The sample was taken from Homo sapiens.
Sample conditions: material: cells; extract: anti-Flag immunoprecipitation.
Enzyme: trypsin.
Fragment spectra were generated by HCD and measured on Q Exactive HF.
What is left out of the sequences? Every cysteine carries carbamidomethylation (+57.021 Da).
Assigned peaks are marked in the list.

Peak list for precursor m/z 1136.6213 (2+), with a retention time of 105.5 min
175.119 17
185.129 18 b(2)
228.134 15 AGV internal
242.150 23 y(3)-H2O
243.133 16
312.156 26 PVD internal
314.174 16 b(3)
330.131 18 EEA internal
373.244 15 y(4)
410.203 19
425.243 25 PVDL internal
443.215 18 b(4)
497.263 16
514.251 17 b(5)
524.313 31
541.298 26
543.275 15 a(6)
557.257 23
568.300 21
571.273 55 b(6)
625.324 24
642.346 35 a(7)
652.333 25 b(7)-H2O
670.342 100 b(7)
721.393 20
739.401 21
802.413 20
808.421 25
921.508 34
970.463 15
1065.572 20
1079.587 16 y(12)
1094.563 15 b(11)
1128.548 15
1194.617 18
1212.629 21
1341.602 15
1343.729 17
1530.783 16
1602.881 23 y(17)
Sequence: ALEEAGVPVDLVGGTSIGSFIGAL (confidence 90%)
Modified residues: none
Molecular formula: C102H166N24O34
Calculated monoisotopic mass: 2271.1998 Da
Precursor error: +12.4 ppm
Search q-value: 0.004
From protein: Patatin-like phospholipase domain-containing protein 6 (PNPLA6, Q8IY17)
Taxon: Homo sapiens
Specificity: one end was not made by the enzyme